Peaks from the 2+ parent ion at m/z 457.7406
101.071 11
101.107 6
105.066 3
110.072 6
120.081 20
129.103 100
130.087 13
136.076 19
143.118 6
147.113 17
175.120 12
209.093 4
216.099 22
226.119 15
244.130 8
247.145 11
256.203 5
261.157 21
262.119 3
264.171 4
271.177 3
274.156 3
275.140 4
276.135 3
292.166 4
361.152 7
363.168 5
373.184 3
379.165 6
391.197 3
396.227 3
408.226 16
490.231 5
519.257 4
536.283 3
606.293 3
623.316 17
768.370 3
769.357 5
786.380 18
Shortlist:
1. KYSQFNK - 99%
Mods: none
Bonds covered: 6 of 6
Peak assignments:
mz,ion
147.11,y1
261.16,y2
408.23,y3
536.28,y4
623.32,y5
786.38,y6
292.17,b2
768.37,b6
129.10,y1-H2O
130.09,y1-NH3
244.13,y2-NH3
391.20,y3-NH3
519.26,y4-NH3
606.29,y5-NH3
769.36,y6-NH3
274.16,b2-H2O
275.14,b2-NH3
490.23,b4-NH3
101.11,a1
264.17,a2
216.10,SQ internal
262.12,FN internal
276.14,QF internal
361.15,YSQ-H2O internal
363.17,SQF internal
379.17,YSQ internal
101.07,Q immonium
120.08,F immonium
136.08,Y immonium

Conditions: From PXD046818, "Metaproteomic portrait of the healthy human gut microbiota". Conditions of this sample: organism: human gut metagenome; material: feces; clinical group: healthy. The digesting enzyme was trypsin. Spectra from orbitrap, fragmentation method HCD.